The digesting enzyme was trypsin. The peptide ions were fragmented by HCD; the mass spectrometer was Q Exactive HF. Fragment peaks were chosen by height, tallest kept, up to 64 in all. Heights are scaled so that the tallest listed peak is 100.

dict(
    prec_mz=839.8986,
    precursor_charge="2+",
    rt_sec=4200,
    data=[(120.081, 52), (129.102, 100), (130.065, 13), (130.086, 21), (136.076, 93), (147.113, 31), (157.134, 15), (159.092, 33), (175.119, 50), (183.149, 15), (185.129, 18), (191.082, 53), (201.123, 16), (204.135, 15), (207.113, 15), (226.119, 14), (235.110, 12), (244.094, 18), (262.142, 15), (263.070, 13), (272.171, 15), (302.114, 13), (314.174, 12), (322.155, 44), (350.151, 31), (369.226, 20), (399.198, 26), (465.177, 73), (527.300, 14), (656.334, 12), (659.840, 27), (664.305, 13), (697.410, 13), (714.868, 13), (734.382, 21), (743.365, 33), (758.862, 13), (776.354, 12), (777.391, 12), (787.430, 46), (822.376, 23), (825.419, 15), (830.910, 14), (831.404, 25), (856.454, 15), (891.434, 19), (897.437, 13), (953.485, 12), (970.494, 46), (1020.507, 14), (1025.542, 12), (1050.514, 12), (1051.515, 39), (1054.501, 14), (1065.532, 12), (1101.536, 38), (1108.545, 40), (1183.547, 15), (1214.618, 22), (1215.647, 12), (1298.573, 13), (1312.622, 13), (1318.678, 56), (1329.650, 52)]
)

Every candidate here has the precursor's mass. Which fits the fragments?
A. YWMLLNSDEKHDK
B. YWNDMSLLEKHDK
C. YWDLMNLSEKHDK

Selected: C, YWDLMNLSEKHDK.

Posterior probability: 99%
Peak identities: 129.102 = y1-H2O, 130.086 = y1-NH3, 136.076 = immonium Y, 147.113 = y1, 159.092 = immonium W, 262.142 = y2, 322.155 = a2, 350.151 = b2, 399.198 = y3, 465.177 = b3, 527.300 = y4, 656.334 = y5, 743.365 = y6, 856.454 = y7, 970.494 = y8, 1101.536 = y9, 1214.618 = y10, 1312.622 = y11-NH3, 1329.650 = y11